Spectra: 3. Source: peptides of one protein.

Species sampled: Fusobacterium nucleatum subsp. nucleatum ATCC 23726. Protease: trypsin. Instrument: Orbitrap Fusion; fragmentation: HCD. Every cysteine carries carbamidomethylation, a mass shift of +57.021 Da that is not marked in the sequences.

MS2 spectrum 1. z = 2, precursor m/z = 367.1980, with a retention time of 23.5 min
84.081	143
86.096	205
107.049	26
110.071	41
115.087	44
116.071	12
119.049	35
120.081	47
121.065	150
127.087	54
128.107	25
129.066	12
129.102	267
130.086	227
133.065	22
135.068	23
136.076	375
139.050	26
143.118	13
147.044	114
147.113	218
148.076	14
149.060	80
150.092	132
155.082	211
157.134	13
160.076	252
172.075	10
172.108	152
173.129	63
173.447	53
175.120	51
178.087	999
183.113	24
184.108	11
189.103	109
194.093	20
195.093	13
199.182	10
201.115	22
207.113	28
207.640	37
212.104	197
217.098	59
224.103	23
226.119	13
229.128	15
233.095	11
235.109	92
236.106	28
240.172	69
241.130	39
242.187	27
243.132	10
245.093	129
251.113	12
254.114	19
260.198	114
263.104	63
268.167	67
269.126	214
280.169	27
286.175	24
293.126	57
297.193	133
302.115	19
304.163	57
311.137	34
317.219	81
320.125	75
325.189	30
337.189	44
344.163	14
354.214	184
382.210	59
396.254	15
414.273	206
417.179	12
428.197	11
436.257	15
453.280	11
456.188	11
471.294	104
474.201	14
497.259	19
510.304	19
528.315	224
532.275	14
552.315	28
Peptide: [+42.0106]-YGGPGLK, 0.85
Labelled peaks:
- 147.113: y1
- 260.198: y2
- 317.219: y3
- 414.273: y4
- 207.640: y4++
- 471.294: y5
- 528.315: y6
- 263.104: b2
- 320.125: b3
- 417.179: b4
- 474.201: b5
- 129.102: y1-H2O
- 130.086: y1-NH3
- 242.187: y2-H2O
- 245.093: b2-H2O
- 302.115: b3-H2O
- 456.188: b5-H2O
- 178.087: a1
- 235.109: a2
- 127.087: GP-CO internal
- 155.082: GP internal
- 212.104: GGP internal
- 268.167: PGL internal
- 269.126: GGPG internal
- 325.189: GPGL internal
- 84.081: immonium K-NH3
- 86.096: immonium L/I
- 136.076: immonium Y

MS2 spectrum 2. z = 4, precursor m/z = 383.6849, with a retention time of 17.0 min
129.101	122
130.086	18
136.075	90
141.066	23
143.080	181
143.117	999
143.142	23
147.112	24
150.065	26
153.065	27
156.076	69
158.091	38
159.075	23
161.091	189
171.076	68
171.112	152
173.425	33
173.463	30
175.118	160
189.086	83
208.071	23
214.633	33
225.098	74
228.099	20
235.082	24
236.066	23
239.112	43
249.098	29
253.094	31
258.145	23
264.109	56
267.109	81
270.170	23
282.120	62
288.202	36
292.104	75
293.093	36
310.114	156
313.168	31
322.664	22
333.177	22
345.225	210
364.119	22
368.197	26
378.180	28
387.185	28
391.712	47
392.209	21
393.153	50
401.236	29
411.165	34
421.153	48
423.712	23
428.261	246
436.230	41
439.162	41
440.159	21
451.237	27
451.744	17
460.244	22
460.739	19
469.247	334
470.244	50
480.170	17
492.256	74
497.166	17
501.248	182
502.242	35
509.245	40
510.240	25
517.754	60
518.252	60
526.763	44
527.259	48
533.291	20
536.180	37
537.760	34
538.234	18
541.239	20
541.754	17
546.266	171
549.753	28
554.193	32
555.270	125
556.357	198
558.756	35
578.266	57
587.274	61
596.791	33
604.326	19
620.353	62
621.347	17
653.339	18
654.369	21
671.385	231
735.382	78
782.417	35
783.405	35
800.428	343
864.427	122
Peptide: GLSTGN[+0.9840]HEDKM[+15.9949]GIR, 0.98
Labelled peaks:
- 175.118: y1
- 288.202: y2
- 345.225: y3
- 492.256: y4
- 620.353: y5
- 735.382: y6
- 368.197: y6++
- 864.427: y7
- 501.248: y8++
- 558.756: y9++
- 587.274: y10++
- 171.112: b2
- 258.145: b3
- 158.091: y1-NH3
- 428.261: y4-CH4SO
- 556.357: y5-CH4SO
- 671.385: y6-CH4SO
- 800.428: y7-CH4SO
- 423.712: y7-H2O++
- 469.247: y8-CH4SO++
- 526.763: y9-CH4SO++
- 549.753: y9-H2O++
- 555.270: y10-CH4SO++
- 578.266: y10-H2O++
- 143.117: a2
- 310.114: GN[+0.9840]H internal
- 411.165: TGN[+0.9840]H internal
- 497.166: N[+0.9840]HED internal

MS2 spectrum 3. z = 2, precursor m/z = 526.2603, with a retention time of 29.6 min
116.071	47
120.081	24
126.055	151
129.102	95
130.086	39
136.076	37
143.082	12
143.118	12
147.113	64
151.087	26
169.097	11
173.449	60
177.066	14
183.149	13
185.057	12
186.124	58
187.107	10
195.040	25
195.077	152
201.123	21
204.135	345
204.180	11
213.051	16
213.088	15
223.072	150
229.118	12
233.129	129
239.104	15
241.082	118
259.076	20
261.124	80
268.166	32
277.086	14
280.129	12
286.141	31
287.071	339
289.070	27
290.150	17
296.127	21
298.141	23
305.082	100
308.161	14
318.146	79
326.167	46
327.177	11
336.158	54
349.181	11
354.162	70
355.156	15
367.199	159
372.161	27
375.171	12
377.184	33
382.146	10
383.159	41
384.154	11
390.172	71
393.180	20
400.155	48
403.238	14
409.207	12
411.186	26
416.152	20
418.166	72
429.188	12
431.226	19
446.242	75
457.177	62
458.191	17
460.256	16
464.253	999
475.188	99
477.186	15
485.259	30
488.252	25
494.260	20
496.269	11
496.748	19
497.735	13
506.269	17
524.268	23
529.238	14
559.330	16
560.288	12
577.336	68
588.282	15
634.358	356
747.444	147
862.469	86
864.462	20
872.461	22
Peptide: [+42.0106]-M[+15.9949]DLGLPYGK, 0.90
Labelled peaks:
- 147.113: y1
- 204.135: y2
- 367.199: y3
- 464.253: y4
- 577.336: y5
- 634.358: y6
- 747.444: y7
- 862.469: y8
- 305.082: b2
- 418.166: b3
- 475.188: b4
- 129.102: y1-H2O
- 130.086: y1-NH3
- 186.124: y2-H2O
- 187.107: y2-NH3
- 446.242: y4-H2O
- 241.082: b2-CH4SO
- 287.071: b2-H2O
- 400.155: b3-H2O
- 411.186: b4-CH4SO
- 457.177: b4-H2O
- 277.086: a2
- 390.172: a3
- 494.260: precursor-CH4SO++
- 201.123: DL-CO internal
- 229.118: DL internal
- 233.129: PY-CO internal
- 261.124: PY internal
- 268.166: GLP internal
- 286.141: DLG internal
- 318.146: PYG internal
- 136.076: immonium Y

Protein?
Acyl-CoA dehydrogenase, C-terminal domain protein (acdA, D5REL3).

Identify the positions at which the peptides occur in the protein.
YGGPGLK (59-65), GLSTGNHEDKMGIR (190-203), MDLGLPYGK (304-312).

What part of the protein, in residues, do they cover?
Of the 378 residues in the protein, the peptides cover 30, or 8%.